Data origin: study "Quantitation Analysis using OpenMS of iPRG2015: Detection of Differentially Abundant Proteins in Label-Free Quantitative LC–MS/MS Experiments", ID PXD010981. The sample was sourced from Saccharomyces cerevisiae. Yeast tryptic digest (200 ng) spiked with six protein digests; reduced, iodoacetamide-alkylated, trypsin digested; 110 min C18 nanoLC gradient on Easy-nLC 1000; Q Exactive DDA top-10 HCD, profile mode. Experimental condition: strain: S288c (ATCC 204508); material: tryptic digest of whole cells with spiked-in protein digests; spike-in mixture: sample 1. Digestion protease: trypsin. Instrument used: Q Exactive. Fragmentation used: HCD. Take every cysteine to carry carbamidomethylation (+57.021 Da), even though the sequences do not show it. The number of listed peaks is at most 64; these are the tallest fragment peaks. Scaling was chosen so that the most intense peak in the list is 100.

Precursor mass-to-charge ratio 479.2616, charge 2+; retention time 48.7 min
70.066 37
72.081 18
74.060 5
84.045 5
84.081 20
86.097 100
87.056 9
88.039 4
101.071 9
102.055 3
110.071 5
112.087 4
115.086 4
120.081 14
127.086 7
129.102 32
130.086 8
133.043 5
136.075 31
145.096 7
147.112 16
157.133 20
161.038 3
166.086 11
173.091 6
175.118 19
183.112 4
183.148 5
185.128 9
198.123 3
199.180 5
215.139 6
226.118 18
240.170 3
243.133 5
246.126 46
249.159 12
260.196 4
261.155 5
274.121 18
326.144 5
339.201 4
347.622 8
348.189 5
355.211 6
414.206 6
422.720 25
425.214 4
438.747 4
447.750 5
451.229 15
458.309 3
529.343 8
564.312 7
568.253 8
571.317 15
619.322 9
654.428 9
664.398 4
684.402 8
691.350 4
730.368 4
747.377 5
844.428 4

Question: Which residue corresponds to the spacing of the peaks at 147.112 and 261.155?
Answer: Gap 114.043: asparagine (N), residue mass 114.043.

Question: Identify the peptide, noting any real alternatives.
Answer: IPQINMNK (confidence 99%)

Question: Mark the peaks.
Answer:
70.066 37 imm. P
72.081 18 ?
74.060 5 ?
84.045 5 imm. Q-17
84.081 20 imm. K-17
86.097 100 imm. L/I
87.056 9 imm. N
88.039 4 ?
101.071 9 imm. Q
102.055 3 ?
110.071 5 ?
112.087 4 ?
115.086 4 ?
120.081 14 ?
127.086 7 ?
129.102 32 y1-18
130.086 8 y1-17
133.043 5 ?
136.075 31 ?
145.096 7 ?
147.112 16 y1
157.133 20 ?
161.038 3 ?
166.086 11 ?
173.091 6 ?
175.118 19 ?
183.112 4 ?
183.148 5 a2
185.128 9 ?
198.123 3 ?
199.180 5 ?
215.139 6 ?
226.118 18 ?
240.170 3 ?
243.133 5 ?
246.126 46 ?
249.159 12 ?
260.196 4 ?
261.155 5 y2
274.121 18 ?
326.144 5 ?
339.201 4 b3
347.622 8 ?
348.189 5 ?
355.211 6 ?
414.206 6 y7-17(2+)
422.720 25 y7(2+)
425.214 4 ?
438.747 4 ?
447.750 5 ?
451.229 15 ?
458.309 3 ?
529.343 8 ?
564.312 7 ?
568.253 8 ?
571.317 15 ?
619.322 9 y5
654.428 9 ?
664.398 4 ?
684.402 8 ?
691.350 4 ?
730.368 4 ?
747.377 5 y6
844.428 4 y7

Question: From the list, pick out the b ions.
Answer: b3.

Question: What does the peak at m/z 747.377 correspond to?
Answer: At m/z 747.377: y6, corresponding to the last 6 residues (QINMNK), charge 1+.

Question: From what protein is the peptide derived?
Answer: LAS seventeen-binding protein 5 (LSB5, P25369), residues 203 to 210.